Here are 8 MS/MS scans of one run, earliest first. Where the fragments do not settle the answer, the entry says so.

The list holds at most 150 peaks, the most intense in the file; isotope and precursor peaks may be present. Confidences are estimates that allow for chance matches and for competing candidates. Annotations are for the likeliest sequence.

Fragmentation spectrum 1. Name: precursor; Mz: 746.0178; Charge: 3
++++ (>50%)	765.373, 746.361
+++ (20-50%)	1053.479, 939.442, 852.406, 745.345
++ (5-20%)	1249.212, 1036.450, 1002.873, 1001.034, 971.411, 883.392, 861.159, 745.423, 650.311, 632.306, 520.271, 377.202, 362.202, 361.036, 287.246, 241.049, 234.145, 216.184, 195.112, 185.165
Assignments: 234.145 = y2 +SK, 362.202 = y3 +Q, 520.271 = y5 +SA, 765.373 = y8 +GST, 852.406 = y9 +S, 939.442 = y10 +S, 1053.479 = y11 +N, 1036.450 = y11-NH3, 185.165 = a2, 195.112 = PP internal
Plausible peptides:
- VLPPPPSSSM[Oxidation]SSNSSGSTSAQSK	90%

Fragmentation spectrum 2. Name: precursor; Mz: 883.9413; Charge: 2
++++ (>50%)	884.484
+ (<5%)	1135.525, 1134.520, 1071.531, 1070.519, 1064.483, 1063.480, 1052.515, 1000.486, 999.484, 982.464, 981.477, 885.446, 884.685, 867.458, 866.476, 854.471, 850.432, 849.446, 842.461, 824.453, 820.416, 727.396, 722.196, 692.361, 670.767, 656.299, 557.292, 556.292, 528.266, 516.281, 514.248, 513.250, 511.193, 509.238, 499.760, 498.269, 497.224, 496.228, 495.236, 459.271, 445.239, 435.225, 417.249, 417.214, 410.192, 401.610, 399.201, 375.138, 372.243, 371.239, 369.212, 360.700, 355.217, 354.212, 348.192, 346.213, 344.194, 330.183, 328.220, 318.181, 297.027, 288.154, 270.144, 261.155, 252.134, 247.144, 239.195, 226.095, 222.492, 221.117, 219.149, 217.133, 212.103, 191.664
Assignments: 261.155 = y3 +GGK, 509.238 = y5 +TM[Oxidation], 1063.480 = y12, 1134.520 = y13 +A, 288.154 = b3 +VST, 344.194 = y4-CH4SO, 445.239 = y5-CH4SO, 999.484 = y12-CH4SO, 1070.519 = y13-CH4SO, 270.144 = b3-H2O, 369.212 = b4-H2O, 516.281 = b5-H2O, 1000.486 = y12-CH4SO isotope, 1064.483 = y12 isotope, 1071.531 = y13-CH4SO isotope, 1135.525 = y13 isotope
Plausible peptides:
- VSTVFVAPGNGGTATM[Oxidation]GGK	90%

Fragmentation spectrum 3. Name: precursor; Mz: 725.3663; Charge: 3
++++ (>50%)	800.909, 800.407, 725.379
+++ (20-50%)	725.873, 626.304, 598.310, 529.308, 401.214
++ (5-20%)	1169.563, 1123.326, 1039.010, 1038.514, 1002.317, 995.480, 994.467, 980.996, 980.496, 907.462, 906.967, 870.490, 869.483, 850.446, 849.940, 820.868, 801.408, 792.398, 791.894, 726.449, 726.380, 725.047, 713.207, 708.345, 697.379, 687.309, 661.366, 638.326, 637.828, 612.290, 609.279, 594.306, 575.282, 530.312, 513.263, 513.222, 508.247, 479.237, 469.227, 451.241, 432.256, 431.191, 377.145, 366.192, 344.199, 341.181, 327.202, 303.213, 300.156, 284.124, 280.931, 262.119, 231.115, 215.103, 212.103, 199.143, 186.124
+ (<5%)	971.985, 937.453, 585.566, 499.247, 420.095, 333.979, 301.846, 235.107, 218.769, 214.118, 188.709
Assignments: 303.213 = y2 +KR, 432.256 = y3 +E, 637.828 = y10^2, 800.407 = y13^2 +PLD, 849.940 = y14^2 +V, 906.967 = y15^2 +N, 980.496 = y16^2 +F, 215.103 = b2 +VD, 575.282 = b5 +FNV, 791.894 = y13-NH3^2, 971.985 = y16-NH3^2, 377.145 = DFN internal, 638.326 = y10^2 isotope, 792.398 = y13-NH3^2 isotope, 800.909 = y13^2 isotope, 801.408 = y13^2 2nd isotope, 850.446 = y14^2 isotope, 907.462 = y15^2 isotope, 980.996 = y16^2 isotope
Plausible peptides:
- VDFNVPLDQDRNITDEKR	90%

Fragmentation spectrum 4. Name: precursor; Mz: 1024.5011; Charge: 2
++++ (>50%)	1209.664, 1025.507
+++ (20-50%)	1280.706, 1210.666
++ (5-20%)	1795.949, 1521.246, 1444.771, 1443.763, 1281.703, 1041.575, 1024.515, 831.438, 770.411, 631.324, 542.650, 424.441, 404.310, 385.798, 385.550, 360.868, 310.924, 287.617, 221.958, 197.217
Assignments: 631.324 = y5, 831.438 = y7 +VT, 1041.575 = y9 +PL, 1209.664 = y11 +PA, 1280.706 = y12 +A, 1443.763 = y13 +Y, 1210.666 = y11 isotope, 1281.703 = y12 isotope, 1444.771 = y13 isotope
Plausible peptides:
- NTGGM[Oxidation]GAYAPAPLVTPEVMR	90%

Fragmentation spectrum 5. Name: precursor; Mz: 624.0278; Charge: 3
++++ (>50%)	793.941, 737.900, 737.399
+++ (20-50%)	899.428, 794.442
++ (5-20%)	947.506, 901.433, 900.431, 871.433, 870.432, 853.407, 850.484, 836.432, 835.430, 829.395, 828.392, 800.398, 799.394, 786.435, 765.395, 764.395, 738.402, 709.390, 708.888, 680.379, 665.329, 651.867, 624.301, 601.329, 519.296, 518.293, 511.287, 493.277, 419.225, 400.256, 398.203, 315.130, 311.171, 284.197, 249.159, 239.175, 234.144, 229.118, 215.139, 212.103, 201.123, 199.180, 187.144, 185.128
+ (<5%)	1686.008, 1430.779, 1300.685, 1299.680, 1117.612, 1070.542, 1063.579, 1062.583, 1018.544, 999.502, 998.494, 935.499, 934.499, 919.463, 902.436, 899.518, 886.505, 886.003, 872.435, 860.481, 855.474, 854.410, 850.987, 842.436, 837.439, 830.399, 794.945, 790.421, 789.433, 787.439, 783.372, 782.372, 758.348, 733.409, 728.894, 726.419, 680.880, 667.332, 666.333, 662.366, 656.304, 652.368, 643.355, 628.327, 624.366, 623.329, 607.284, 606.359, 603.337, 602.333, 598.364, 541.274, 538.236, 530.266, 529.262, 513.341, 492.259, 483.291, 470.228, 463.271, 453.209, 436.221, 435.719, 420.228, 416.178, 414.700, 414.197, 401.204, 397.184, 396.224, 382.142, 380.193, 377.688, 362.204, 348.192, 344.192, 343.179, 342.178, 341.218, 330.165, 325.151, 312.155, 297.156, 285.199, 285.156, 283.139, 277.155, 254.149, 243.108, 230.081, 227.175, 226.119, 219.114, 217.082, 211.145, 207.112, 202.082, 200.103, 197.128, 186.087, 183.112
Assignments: 603.337 = y11^2, 651.867 = y12^2 +P, 680.379 = y13^2 +G, 708.888 = y14^2 +G, 737.399 = y15^2 +G, 793.941 = y16^2 +I, 850.484 = y17^2 +I, 886.003 = y18^2 +A, 284.197 = b3 +VAI, 789.433 = y6-NH3, 860.481 = y7-NH3, 947.506 = y8-NH3, 1117.612 = y10-NH3, 643.355 = y12-NH3^2, 212.103 = GGP internal, 226.119 = GPA internal, 283.139 = GGPA internal, 285.156 = IGGG internal, 341.218 = IIGG internal, 285.199 = b3 isotope, 652.368 = y12^2 isotope, 680.880 = y13^2 isotope, 709.390 = y14^2 isotope, 737.900 = y15^2 isotope, 738.402 = y15^2 2nd isotope, 794.442 = y16^2 isotope, 794.945 = y16^2 2nd isotope, 850.987 = y17^2 isotope, 886.505 = y18^2 isotope
Plausible peptides:
- VAIIGGGPAGLSAAYQLRR	90%
Looks chimeric with: LTDAQVGNAVAYM[Oxidation]VGQSK, 3+, precursor 623.31. Ions: 215.139 = b2, 234.144 = y2, 330.165 = b3, 362.204 = y3, 401.204 = b4, 419.225 = y4, 518.293 = y5, 529.262 = b5, 628.327 = b6, 665.329 = y6, 799.394 = b8, 828.392 = y7, 870.432 = b9, 899.428 = y8, 998.494 = y9

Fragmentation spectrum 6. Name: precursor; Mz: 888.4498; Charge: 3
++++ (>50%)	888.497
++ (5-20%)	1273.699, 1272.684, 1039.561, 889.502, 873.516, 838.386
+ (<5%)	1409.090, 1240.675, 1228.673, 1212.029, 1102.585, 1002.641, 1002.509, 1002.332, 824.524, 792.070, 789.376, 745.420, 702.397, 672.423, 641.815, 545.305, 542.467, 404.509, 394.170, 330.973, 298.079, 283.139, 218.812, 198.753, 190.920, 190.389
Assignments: 545.305 = y5, 745.420 = y7 +TV, 873.516 = y8 +K, 1102.585 = y10 +ND, 1272.684 = y12 +GL, 792.070 = y22^3
Plausible peptides:
- ASMPGMM[Oxidation]DTILNLGLNDKTVEGLAR	30%
- ASMPGM[Oxidation]MDTILNLGLNDKTVEGLAR	20%
- ASM[Oxidation]PGMMDTILNLGLNDKTVEGLAR	10%

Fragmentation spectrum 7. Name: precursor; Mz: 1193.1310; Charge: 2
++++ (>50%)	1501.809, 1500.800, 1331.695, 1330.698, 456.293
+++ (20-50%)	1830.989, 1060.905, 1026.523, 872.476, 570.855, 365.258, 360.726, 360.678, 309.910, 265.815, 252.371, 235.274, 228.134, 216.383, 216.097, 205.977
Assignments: 456.293 = y4, 872.476 = y8, 1330.698 = y13, 1500.800 = y15 +GI, 228.134 = b2 +NL, 216.097 = TN internal, 1331.695 = y13 isotope, 1501.809 = y15 isotope
Plausible peptides:
- NLTNLSELGINSTGVSSLEPLAR	60%

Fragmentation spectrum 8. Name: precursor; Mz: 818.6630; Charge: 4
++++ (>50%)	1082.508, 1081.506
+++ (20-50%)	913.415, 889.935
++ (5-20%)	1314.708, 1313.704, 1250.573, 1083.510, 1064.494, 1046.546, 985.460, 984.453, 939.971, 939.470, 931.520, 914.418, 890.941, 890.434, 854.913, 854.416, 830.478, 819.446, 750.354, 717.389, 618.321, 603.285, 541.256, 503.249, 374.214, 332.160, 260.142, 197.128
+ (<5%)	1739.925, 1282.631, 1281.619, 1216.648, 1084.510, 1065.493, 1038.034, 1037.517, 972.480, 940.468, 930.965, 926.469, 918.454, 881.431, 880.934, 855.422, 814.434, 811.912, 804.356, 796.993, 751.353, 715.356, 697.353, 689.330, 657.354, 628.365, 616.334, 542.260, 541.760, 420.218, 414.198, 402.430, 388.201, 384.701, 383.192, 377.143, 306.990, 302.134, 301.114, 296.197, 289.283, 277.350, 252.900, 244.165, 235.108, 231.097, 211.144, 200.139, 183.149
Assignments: 374.214 = y3 +AQR, 603.285 = y5 +ND, 750.354 = y6 +F, 913.415 = y7 +Y, 984.453 = y8 +A, 1081.506 = y9 +P, 541.256 = y9^2, 1281.619 = y11 +TV, 260.142 = b2 +MK, 388.201 = b3 +Q, 689.330 = b6 +TAE, 804.356 = b7 +D, 1250.573 = b11, 854.416 = b15^2, 889.935 = b16^2 +A, 939.470 = b17^2 +V, 880.934 = b16-H2O^2, 197.128 = VP internal, 231.097 = TE internal, 235.108 = AY internal, 301.114 = NDA internal, 302.134 = TAE internal, 332.160 = PAY internal, 377.143 = FND internal, 541.760 = y9^2 isotope, 542.260 = y9^2 2nd isotope, 751.353 = y6 isotope, 854.913 = b15^2 isotope, 855.422 = b15^2 2nd isotope, 881.431 = b16-H2O^2 isotope, 890.434 = b16^2 isotope, 890.941 = b16^2 2nd isotope, 914.418 = y7 isotope, 939.971 = b17^2 isotope, 940.468 = b17^2 2nd isotope, 985.460 = y8 isotope, 1082.508 = y9 isotope, 1083.510 = y9 2nd isotope, 1084.510 = y9 3rd isotope, 1282.631 = y11 isotope
Plausible peptides:
- MKQTAEDFLGEKVTEAVITVPAYFNDAQR	99%

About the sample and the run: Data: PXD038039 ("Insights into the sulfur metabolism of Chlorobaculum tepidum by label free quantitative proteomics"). Source species: Chlorobaculum tepidum TLS. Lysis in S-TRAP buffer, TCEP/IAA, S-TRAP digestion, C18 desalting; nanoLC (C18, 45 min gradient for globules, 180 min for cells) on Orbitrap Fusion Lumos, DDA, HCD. Sample details: material: whole cell lysate; time: 40 hours post incubation. Proteins were proteolysed with trypsin. The fragments were produced by HCD.